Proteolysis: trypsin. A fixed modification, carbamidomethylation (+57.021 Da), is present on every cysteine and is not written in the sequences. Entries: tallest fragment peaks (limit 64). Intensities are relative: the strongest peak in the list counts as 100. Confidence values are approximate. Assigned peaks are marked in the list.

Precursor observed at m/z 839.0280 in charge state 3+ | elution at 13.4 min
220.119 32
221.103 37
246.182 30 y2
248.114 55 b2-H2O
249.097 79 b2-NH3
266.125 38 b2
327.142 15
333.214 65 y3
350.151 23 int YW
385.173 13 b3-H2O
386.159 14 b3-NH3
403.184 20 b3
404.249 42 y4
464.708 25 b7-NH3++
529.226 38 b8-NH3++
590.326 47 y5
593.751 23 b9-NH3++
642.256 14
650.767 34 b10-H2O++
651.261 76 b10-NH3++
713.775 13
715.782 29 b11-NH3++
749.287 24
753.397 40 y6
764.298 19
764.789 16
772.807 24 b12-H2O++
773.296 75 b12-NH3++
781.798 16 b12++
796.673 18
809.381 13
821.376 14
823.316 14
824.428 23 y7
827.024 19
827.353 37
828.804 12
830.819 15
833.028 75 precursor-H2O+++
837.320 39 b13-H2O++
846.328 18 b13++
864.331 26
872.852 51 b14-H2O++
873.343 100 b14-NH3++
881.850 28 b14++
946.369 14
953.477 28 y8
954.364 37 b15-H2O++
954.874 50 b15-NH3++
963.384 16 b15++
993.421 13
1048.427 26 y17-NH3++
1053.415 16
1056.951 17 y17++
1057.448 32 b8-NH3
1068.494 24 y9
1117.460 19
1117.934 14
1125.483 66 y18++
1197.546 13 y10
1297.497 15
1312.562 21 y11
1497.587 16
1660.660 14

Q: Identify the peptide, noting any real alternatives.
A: QHHQREEEEDEDEAYWASVK
Estimated probability: 0.99

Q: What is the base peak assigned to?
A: m/z 873.343 is b14-NH3++: the first 14 residues (QHHQREEEEDEDEA), charge 2+ after loss of ammonia.

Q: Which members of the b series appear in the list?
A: b2, b3, b12, b13, b14 and b15.